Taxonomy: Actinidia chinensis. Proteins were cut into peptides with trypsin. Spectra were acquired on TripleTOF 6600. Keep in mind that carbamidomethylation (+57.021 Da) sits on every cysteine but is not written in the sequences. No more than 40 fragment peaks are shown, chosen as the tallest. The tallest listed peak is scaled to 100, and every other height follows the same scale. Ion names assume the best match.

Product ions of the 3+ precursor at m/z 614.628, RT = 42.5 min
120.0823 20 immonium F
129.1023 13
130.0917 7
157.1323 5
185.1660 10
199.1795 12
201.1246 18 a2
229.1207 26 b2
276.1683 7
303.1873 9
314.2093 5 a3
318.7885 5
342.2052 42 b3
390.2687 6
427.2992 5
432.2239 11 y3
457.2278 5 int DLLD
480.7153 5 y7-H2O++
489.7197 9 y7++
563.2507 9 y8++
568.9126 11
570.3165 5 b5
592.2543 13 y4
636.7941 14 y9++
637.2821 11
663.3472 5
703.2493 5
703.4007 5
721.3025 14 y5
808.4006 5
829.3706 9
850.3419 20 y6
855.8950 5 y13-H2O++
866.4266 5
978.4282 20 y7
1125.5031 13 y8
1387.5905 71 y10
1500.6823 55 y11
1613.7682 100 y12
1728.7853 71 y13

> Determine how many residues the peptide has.
14 residues long.

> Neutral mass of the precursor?
It is 1840.862 Da, since (m/z − 1.00728) × 3 gives that value.

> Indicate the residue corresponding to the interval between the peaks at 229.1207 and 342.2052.
The observed gap, 113.0845, agrees with the residue mass of leucine or isoleucine (L/I), 113.0841.

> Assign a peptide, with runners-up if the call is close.
LDLLDFFKEECEQR [secure]

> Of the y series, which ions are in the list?
y3, y4, y5, y6, y7, y8, y9, y10, y11, y12 and y13.

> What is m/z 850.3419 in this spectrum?
At m/z 850.3419 the ion is y6, which denotes the last 6 residues (EECEQR), charge 1+.

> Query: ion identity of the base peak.
That's y12 at m/z 1613.7682, in other words the last 12 residues (LLDFFKEECEQR), charge 1+.

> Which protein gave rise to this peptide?
ABC transporter I family member 21 like (CEY00_Acc25631, A0A2R6PP96), residues 272 to 285.